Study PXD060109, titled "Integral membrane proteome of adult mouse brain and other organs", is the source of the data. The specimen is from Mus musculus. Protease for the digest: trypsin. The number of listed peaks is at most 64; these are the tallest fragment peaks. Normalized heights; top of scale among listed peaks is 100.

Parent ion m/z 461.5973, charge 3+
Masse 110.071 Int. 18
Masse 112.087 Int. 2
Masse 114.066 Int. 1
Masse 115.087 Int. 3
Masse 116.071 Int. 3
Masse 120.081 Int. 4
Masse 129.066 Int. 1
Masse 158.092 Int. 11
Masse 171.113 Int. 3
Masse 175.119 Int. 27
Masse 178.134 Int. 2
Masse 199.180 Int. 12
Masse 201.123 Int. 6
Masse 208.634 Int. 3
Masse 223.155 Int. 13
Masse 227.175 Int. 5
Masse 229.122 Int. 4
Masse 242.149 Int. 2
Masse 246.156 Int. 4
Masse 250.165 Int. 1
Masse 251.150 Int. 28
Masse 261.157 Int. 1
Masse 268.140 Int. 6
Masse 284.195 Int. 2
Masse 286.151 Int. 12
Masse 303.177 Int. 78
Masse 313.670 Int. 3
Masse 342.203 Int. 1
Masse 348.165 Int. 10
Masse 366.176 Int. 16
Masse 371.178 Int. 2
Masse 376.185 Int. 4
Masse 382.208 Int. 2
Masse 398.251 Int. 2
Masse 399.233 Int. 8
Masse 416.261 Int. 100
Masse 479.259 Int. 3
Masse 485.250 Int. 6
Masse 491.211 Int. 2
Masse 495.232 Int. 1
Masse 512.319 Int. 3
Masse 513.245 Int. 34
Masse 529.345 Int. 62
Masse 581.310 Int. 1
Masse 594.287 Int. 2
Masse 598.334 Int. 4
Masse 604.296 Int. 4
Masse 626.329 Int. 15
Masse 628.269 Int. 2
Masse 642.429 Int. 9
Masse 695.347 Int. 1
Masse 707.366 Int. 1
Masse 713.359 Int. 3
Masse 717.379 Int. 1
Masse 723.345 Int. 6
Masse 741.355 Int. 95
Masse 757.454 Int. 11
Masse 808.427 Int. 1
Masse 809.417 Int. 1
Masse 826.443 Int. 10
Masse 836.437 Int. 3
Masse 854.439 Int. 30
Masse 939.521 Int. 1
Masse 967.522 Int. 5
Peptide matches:
#1 HLDFLDILLGAR - 99%
PTMs: none
Molecular formula: C64H103N17O17
Precursor error: -1.2 ppm
Share of listed intensity explained: 94%
Bonds covered: 10 of 11
Protein's organism: Mus musculus
Neutral mass: 1381.770 Da
Stretches of unproven order: H1-L2
Fragment annotation: {"110.071": "immonium H", "112.087": "immonium R-NH3", "120.081": "immonium F", "129.066": "GA internal", "158.092": "y1-NH3", "171.113": "LG internal", "175.119": "y1", "199.180": "IL-CO internal", "208.634": "y4²⁺", "223.155": "a2", "227.175": "IL internal", "242.149": "LGA internal", "246.156": "y2", "251.150": "b2", "261.157": "FL internal", "284.195": "LLG internal", "286.151": "y3-NH3", "303.177": "y3", "313.670": "b5²⁺", "342.203": "LDI internal", "348.165": "b3-H2O", "366.176": "b3", "371.178": "b6²⁺", "376.185": "LDF internal", "398.251": "y4-H2O", "399.233": "y4-NH3", "416.261": "y4", "485.250": "a4", "491.211": "DFLD internal", "495.232": "b4-H2O", "512.319": "y5-NH3", "513.245": "b4", "529.345": "y5", "598.334": "a5", "626.329": "b5", "642.429": "y6", "713.359": "a6", "723.345": "b6-H2O", "741.355": "b6", "757.454": "y7", "826.443": "a7", "836.437": "b7-H2O", "854.439": "b7", "939.521": "a8", "967.522": "b8"}